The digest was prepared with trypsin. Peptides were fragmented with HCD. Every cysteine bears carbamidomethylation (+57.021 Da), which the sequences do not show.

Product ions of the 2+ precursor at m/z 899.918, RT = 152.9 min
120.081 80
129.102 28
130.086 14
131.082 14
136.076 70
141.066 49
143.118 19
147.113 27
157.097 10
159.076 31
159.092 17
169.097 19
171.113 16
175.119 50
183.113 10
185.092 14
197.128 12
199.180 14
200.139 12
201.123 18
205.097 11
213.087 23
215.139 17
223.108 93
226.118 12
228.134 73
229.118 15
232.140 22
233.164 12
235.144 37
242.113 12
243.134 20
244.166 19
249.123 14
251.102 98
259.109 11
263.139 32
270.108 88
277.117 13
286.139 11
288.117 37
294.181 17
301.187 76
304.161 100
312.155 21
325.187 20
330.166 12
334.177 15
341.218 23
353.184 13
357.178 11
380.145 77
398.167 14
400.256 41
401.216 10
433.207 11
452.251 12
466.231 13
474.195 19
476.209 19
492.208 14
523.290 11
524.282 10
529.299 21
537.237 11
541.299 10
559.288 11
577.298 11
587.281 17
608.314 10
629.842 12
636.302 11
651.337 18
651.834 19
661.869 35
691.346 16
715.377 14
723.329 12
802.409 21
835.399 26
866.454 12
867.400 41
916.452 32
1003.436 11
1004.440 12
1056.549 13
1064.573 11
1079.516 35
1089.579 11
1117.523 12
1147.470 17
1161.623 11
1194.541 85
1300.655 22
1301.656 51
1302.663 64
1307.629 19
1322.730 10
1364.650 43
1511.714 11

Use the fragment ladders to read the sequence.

The neutral mass calculated from the precursor m/z 899.918 and charge 2+ is 1797.821 Da.

With water plus a proton (19.018) as the starting point, the y ladder from the C-terminus reads:
y1 147.113: +128.095 = K
y2 244.166: +97.053 = P
y3 301.187: +57.021 = G
y4 400.256: +99.069 = V
y5 529.299: +129.043 = E
y6 715.377: +186.078 = W
y7 802.409: +87.032 = S
y8 916.452: +114.043 = N
y9 1079.516: +163.064 = Y
y10 1194.541: +115.025 = D
y11 1307.629: +113.088 = L/I
y12 1364.650: +57.021 = G
y13 1511.714: +147.064 = F
How far from the last y ion to MH+? 287.11 = a gap that could be T + W

From the N-terminus, the b series, with one proton (1.007) as its origin:
b2 159.076: +158.069 = a gap that could be A + S, or G + T
b3 288.117: +129.041 = E
b5 492.208: +204.091 = a gap that could be F + G

Together the steps give [gap 158.069]EFGLDYNSWEVGPK, with each open stretch written as its mass. Any L could be I.

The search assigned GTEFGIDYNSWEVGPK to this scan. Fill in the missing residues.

GT accounts for the 158.069 gap (calc. 158.069).
The whole peptide comes to 1797.821 Da, against 1797.821 measured.

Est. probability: 99%
Ions assigned: y1 147.11, y2 244.17, y3 301.19, y4 400.26, y5 529.30, y6 715.38, y7 802.41, y8 916.45, y9 1079.52, y10 1194.54, y11 1307.63, y12 1364.65, y13 1511.71, b2 159.08, b3 288.12, b5 492.21, y1-H2O 129.10, y1-NH3 130.09, b2-H2O 141.07, b3-H2O 270.11, b5-H2O 474.20, b6-H2O 587.28, a2 131.08, int. GID 286.14, int. FGID 433.21, immonium F 120.08, immonium Y 136.08, immonium W 159.09